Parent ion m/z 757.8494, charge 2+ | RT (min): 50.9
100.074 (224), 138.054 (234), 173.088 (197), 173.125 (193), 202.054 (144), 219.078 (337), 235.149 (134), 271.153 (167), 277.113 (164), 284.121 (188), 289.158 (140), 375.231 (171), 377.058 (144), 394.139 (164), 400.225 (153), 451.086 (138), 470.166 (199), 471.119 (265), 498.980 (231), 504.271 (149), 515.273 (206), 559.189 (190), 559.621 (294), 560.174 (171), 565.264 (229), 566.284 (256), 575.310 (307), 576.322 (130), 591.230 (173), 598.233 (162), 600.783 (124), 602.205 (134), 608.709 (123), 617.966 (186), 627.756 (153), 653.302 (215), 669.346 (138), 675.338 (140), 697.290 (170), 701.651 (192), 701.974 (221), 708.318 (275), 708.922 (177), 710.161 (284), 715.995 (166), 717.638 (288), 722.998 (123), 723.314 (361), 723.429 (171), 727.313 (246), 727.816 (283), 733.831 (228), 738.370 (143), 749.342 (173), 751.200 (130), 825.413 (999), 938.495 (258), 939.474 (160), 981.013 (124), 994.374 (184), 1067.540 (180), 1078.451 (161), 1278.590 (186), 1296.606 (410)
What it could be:
#1 AM[Oxidation]NDEISYAESLR	99%
Mods: oxidation on M2; Precursor mass error: +8.2 ppm; Intensity explained: 29%; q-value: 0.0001; Source protein: phosphoserine phosphatase (serB, I3R8R1); Protein's organism: Haloferax mediterranei; Measured neutral mass: 1513.684 Da
Peak identities:
100.074 224 none
138.054 234 none
173.088 197 none
173.125 193 none
202.054 144 none
219.078 337 b2
235.149 134 none
271.153 167 none
277.113 164 none
284.121 188 none
289.158 140 none
375.231 171 y3
377.058 144 none
394.139 164 none
400.225 153 none
451.086 138 none
470.166 199 none
471.119 265 none
498.980 231 none
504.271 149 y4
515.273 206 none
559.189 190 b5-H2O
559.621 294 none
560.174 171 b5-NH3
565.264 229 none
566.284 256 none
575.310 307 y5
576.322 130 none
591.230 173 none
598.233 162 none
600.783 124 none
602.205 134 none
608.709 123 none
617.966 186 none
627.756 153 none
653.302 215 none
669.346 138 none
675.338 140 none
697.290 170 none
701.651 192 none
701.974 221 none
708.318 275 none
708.922 177 none
710.161 284 none
715.995 166 none
717.638 288 none
722.998 123 none
723.314 361 none
723.429 171 none
727.313 246 none
727.816 283 none
733.831 228 none
738.370 143 y6
749.342 173 prec-NH3++
751.200 130 none
825.413 999 y7
938.495 258 y8
939.474 160 none
981.013 124 none
994.374 184 b9-NH3
1067.540 180 y9
1078.451 161 none
1278.590 186 y11-H2O
1296.606 410 y11

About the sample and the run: Organism of origin: Haloferax mediterranei ATCC 33500. The sample: strain: R-4 (ATCC 33500); material: membrane fraction (detergent micelles); genotype: wild type; treatment: anaerobic with 50 mM nitrate (denitrifying); time: 6 days anaerobic incubation; medium: 20% salt water with 0.5% yeast extract; extract: Triton X-100 solubilised membrane proteins; method: reversed-phase peptide LC, positive ESI QTOF, Auto MS/MS. Proteins were digested with trypsin. Fragmentation type: CID.